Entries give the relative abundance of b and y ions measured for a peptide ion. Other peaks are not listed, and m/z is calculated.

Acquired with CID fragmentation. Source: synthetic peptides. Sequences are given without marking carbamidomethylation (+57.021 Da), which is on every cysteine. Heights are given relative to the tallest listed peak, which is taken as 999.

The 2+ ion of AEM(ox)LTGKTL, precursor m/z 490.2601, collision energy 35
[201.087,220] [b_2]
[233.150,782] [y_2]
[260.160,2] [y_5++]
[348.122,501] [b_3]
[361.245,127] [y_3]
[374.189,50] [b_7++]
[390.220,779] [y_7++]
[418.266,999] [y_4]
[424.713,828] [b_8++]
[454.742,122] [y_8++]
[461.206,447] [b_4]
[519.314,824] [y_5]
[562.254,700] [b_5]
[619.276,179] [b_6]
[632.398,649] [y_6]
[747.371,923] [b_7]
[779.433,562] [y_7]
[848.418,936] [b_8]
[908.476,1] [y_8]

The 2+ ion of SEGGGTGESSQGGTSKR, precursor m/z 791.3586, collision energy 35
[274.103,5] [b_3]
[303.214,15] [y_2]
[331.125,11] [b_4]
[390.246,69] [y_3]
[410.717,7] [y_8++]
[454.233,31] [y_9++]
[491.294,54] [y_4]
[546.215,14] [b_7]
[547.265,20] [y_11++]
[548.315,50] [y_5]
[597.789,62] [y_12++]
[605.337,396] [y_6]
[626.300,185] [y_13++]
[675.258,52] [b_8]
[683.321,999] [y_15++]
[733.395,350] [y_7]
[747.843,249] [y_16++]
[820.427,252] [y_8]
[849.322,15] [b_10]
[907.459,502] [y_9]
[977.381,39] [b_11]
[1034.402,18] [b_12]
[1036.502,146] [y_10]
[1091.424,16] [b_13]
[1093.523,415] [y_11]
[1192.471,36] [b_14]
[1194.571,65] [y_12]
[1251.592,54] [y_13]
[1279.503,26] [b_15]
[1308.614,22] [y_14]
[1365.635,43] [y_15]
[1407.598,61] [b_16]

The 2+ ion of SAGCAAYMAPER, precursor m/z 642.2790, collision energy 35
[216.098,112] [b_3]
[304.162,26] [y_2]
[376.129,82] [b_4]
[401.214,999] [y_3]
[419.200,22] [y_7++]
[447.166,120] [b_5]
[472.251,859] [y_4]
[518.203,224] [b_6]
[534.734,138] [y_9++]
[563.244,266] [y_10++]
[603.292,699] [y_5]
[681.266,222] [b_7]
[766.355,961] [y_6]
[812.307,356] [b_8]
[837.392,528] [y_7]
[883.344,516] [b_9]
[908.429,381] [y_8]
[980.396,25] [b_10]
[1068.460,25] [y_9]
[1109.439,43] [b_11]
[1125.482,65] [y_10]
[1196.519,3] [y_11]

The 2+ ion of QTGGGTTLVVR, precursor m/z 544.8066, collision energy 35
[175.119,269] [y_1]
[230.114,175] [b_2]
[274.187,855] [y_2]
[287.135,16] [b_3]
[294.197,12] [y_5++]
[344.156,27] [b_4]
[373.232,999] [y_7++]
[373.256,999] [y_3]
[401.178,29] [b_5]
[401.743,29] [y_8++]
[480.777,54] [y_10++]
[486.340,549] [y_4]
[502.226,23] [b_6]
[587.388,729] [y_5]
[603.273,11] [b_7]
[688.435,309] [y_6]
[716.357,33] [b_8]
[745.457,233] [y_7]
[802.478,149] [y_8]
[815.426,54] [b_9]
[859.500,797] [y_9]
[914.494,53] [b_10]
[960.547,65] [y_10]

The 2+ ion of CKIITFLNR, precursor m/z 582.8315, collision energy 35
[175.119,8] [y_1]
[258.154,5] [b_4++]
[275.161,2] [y_4++]
[289.133,213] [b_2]
[289.162,213] [y_2]
[308.678,2] [b_5++]
[325.685,1] [y_5++]
[382.212,4] [b_6++]
[382.227,4] [y_6++]
[402.217,528] [b_3]
[402.246,528] [y_3]
[495.776,8] [b_8++]
[502.816,84] [y_8++]
[515.301,204] [b_4]
[549.314,162] [y_4]
[616.349,46] [b_5]
[650.362,539] [y_5]
[763.417,999] [b_6]
[763.446,999] [y_6]
[876.501,828] [b_7]
[876.530,828] [y_7]
[990.544,16] [b_8]
[1004.625,4] [y_8]

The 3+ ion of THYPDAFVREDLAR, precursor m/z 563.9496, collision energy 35
[175.119,10] [y_1]
[180.124,1] [y_3++]
[239.114,219] [b_2]
[246.156,5] [y_2]
[250.119,2] [b_4++]
[302.158,6] [y_5++]
[307.632,2] [b_5++]
[343.151,2] [b_6++]
[359.240,70] [y_3]
[380.209,5] [y_6++]
[402.177,222] [b_3]
[466.219,8] [b_8++]
[474.267,11] [y_4]
[499.230,12] [b_4]
[503.277,8] [y_8++]
[538.796,324] [y_9++]
[596.309,41] [y_10++]
[603.310,10] [y_5]
[608.791,4] [b_10++]
[614.257,60] [b_5]
[644.836,545] [y_11++]
[666.304,46] [b_11++]
[685.294,13] [b_6]
[722.846,17] [b_12++]
[726.367,999] [y_12++]
[758.365,25] [b_13++]
[759.411,8] [y_6]
[794.897,9] [y_13++]
[832.362,7] [b_7]
[858.479,2] [y_7]
[931.431,10] [b_8]
[1005.548,1] [y_8]
[1076.585,1] [y_9]
[1087.532,1] [b_9]
[1191.612,1] [y_10]
[1216.575,1] [b_10]

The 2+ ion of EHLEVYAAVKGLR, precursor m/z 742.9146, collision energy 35
[267.109,125] [b_2]
[288.203,46] [y_2]
[322.216,8] [y_6++]
[345.224,107] [y_3]
[380.193,168] [b_3]
[386.187,5] [b_6++]
[439.266,28] [y_8++]
[457.224,10] [b_8++]
[473.319,179] [y_4]
[509.235,101] [b_4]
[553.322,39] [y_10++]
[570.806,19] [b_10++]
[572.388,117] [y_5]
[599.317,28] [b_11++]
[608.304,205] [b_5]
[609.864,209] [y_11++]
[643.425,223] [y_6]
[678.393,333] [y_12++]
[714.462,999] [y_7]
[771.367,92] [b_6]
[842.404,80] [b_7]
[877.525,699] [y_8]
[913.441,83] [b_8]
[976.594,421] [y_9]
[1012.510,145] [b_9]
[1105.636,408] [y_10]
[1140.605,37] [b_10]
[1197.626,15] [b_11]
[1218.720,326] [y_11]
[1310.710,56] [b_12]
[1355.779,18] [y_12]

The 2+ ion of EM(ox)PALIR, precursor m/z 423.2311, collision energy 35
[175.119,159] [y_1]
[277.085,197] [b_2]
[285.192,633] [y_5++]
[288.203,999] [y_2]
[358.710,17] [y_6++]
[374.138,4] [b_3]
[401.287,417] [y_3]
[445.175,6] [b_4]
[472.324,13] [y_4]
[558.259,8] [b_5]
[569.377,822] [y_5]
[671.343,13] [b_6]
[716.412,1] [y_6]

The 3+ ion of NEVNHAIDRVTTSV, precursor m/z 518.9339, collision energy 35
[205.118,82] [y_2]
[244.093,138] [b_2]
[297.635,14] [b_5++]
[306.166,68] [y_3]
[333.154,27] [b_6++]
[343.161,40] [b_3]
[389.696,33] [b_7++]
[407.214,19] [y_4]
[445.751,11] [y_8++]
[447.209,14] [b_8++]
[457.204,5] [b_4]
[481.269,24] [y_9++]
[506.282,22] [y_5]
[525.260,9] [b_9++]
[549.799,20] [y_10++]
[574.794,89] [b_10++]
[594.263,9] [b_5]
[606.820,117] [y_11++]
[625.318,136] [b_11++]
[656.354,660] [y_12++]
[662.383,17] [y_6]
[665.300,14] [b_6]
[675.842,326] [b_12++]
[719.358,999] [b_13++]
[777.410,56] [y_7]
[778.384,26] [b_7]
[890.494,24] [y_8]
[893.411,4] [b_8]
[961.531,4] [y_9]
[1049.512,1] [b_9]
[1148.581,1] [b_10]

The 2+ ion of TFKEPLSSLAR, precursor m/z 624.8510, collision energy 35
[175.119,1] [y_1]
[246.156,5] [y_2]
[249.123,25] [b_2]
[267.156,4] [y_5++]
[302.160,1] [b_5++]
[323.698,2] [y_6++]
[359.240,20] [y_3]
[372.224,14] [y_7++]
[377.218,72] [b_3]
[402.219,4] [b_7++]
[436.745,7] [y_8++]
[446.272,27] [y_4]
[500.793,546] [y_9++]
[502.277,17] [b_9++]
[506.261,506] [b_4]
[533.304,39] [y_5]
[574.327,35] [y_10++]
[603.314,91] [b_5]
[646.388,18] [y_6]
[716.398,13] [b_6]
[743.441,999] [y_7]
[803.430,12] [b_7]
[872.484,485] [y_8]
[890.462,8] [b_8]
[1000.579,112] [y_9]
[1003.546,6] [b_9]
[1074.583,13] [b_10]
[1147.647,1] [y_10]

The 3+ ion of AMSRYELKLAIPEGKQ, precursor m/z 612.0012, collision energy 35
[203.085,13] [b_2]
[231.121,1] [y_4++]
[275.171,11] [y_2]
[279.648,18] [y_5++]
[290.117,6] [b_3]
[305.144,1] [b_5++]
[332.193,103] [y_3]
[336.190,14] [y_6++]
[426.208,273] [b_7++]
[428.250,26] [y_8++]
[446.218,46] [b_4]
[461.235,14] [y_4]
[490.255,112] [b_8++]
[492.298,61] [y_9++]
[546.797,468] [b_9++]
[548.840,271] [y_10++]
[558.288,952] [y_5]
[582.316,377] [b_10++]
[609.281,1] [b_5]
[638.858,561] [b_11++]
[671.372,149] [y_6]
[687.384,46] [b_12++]
[694.893,41] [y_12++]
[738.324,387] [b_6]
[742.409,193] [y_7]
[751.905,405] [b_13++]
[780.416,278] [b_14++]
[816.459,61] [y_14++]
[844.464,999] [b_15++]
[851.408,503] [b_7]
[855.493,144] [y_8]
[881.980,7] [y_15++]
[979.503,125] [b_8]
[983.588,8] [y_9]
[1092.587,20] [b_9]
[1096.672,7] [y_10]
[1163.624,8] [b_10]
[1225.715,1] [y_11]
[1276.708,31] [b_11]
[1544.880,2] [y_13]

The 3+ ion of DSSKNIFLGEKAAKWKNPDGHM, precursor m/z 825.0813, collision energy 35
[287.117,51] [y_2]
[290.098,5] [b_3]
[323.164,2] [b_6++]
[344.139,165] [y_3]
[418.193,32] [b_4]
[453.240,5] [b_8++]
[459.166,21] [y_4]
[492.721,9] [y_8++]
[532.236,77] [b_5]
[546.272,9] [b_10++]
[556.218,262] [y_5]
[592.287,48] [y_10++]
[610.320,49] [b_11++]
[627.806,98] [y_11++]
[645.320,194] [b_6]
[670.261,314] [y_6]
[681.357,102] [b_13++]
[691.854,188] [y_12++]
[745.404,389] [b_14++]
[756.375,59] [y_13++]
[784.886,306] [y_14++]
[798.356,249] [y_7]
[838.444,123] [b_15++]
[841.428,129] [y_15++]
[902.491,373] [b_16++]
[905.473,155] [b_8]
[914.962,712] [y_16++]
[959.513,142] [b_17++]
[962.494,92] [b_9]
[971.504,386] [y_17++]
[984.436,538] [y_8]
[1008.039,92] [b_18++]
[1028.525,999] [y_18++]
[1065.553,623] [b_19++]
[1091.537,99] [b_10]
[1092.573,139] [y_19++]
[1094.063,132] [b_20++]
[1112.531,127] [y_9]
[1136.089,61] [y_20++]
[1162.593,49] [b_21++]
[1179.605,6] [y_21++]
[1183.568,108] [y_10]
[1219.632,49] [b_11]
[1254.605,77] [y_11]
[1290.669,21] [b_12]
[1361.706,46] [b_13]
[1382.700,13] [y_12]
[1489.801,19] [b_14]
[1511.742,1] [y_13]
[1568.764,7] [y_14]
[1681.848,2] [y_15]